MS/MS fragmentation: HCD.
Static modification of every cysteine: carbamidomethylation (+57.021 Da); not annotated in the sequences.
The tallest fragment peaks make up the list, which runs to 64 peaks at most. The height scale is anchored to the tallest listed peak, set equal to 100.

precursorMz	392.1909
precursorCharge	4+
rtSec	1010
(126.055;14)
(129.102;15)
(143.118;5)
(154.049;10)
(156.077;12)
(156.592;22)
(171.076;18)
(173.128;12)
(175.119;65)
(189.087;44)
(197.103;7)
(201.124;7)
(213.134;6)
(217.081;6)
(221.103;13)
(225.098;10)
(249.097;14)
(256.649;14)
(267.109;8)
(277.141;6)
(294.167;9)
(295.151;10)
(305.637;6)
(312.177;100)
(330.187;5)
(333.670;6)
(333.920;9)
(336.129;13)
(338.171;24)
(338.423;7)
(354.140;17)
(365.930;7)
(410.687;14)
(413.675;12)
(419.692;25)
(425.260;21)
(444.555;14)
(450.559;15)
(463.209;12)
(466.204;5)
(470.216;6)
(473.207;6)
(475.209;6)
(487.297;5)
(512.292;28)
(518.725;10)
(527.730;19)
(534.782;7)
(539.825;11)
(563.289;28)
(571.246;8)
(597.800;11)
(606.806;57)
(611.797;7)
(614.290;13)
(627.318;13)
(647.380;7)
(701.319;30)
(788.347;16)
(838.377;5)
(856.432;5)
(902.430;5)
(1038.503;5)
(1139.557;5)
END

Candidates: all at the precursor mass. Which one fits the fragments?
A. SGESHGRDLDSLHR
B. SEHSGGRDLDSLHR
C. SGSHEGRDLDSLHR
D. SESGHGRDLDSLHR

Best fit: B
Matched b and y ion counts: 13 for A, 18 for B, 13 for C and 15 for D.

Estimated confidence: 0.99
What each peak is: y1+ at 175.119, y2+ at 312.177, y2++ at 156.592, y3+ at 425.260, y3++ at 213.134, y4+ at 512.292, y4++ at 256.649, y5+ at 627.318, y9++ at 534.782, y10++ at 563.289, y11++ at 606.806, y12+++ at 450.559, y12++++ at 338.171, b2+ at 217.081, b3+ at 354.140, b8++ at 413.675, b9++ at 470.216, b10++ at 527.730, b11++ at 571.246, y2-H2O+ at 294.167, y2-NH3+ at 295.151, y11-H2O++ at 597.800, b3-H2O+ at 336.129, b10-H2O++ at 518.725, a2+ at 189.087, int SL-CO at 173.128, int HS-CO at 197.103, int SL at 201.124, int HS at 225.098, int EH-H2O at 249.097, int EH at 267.109, y12++++ 13C at 338.423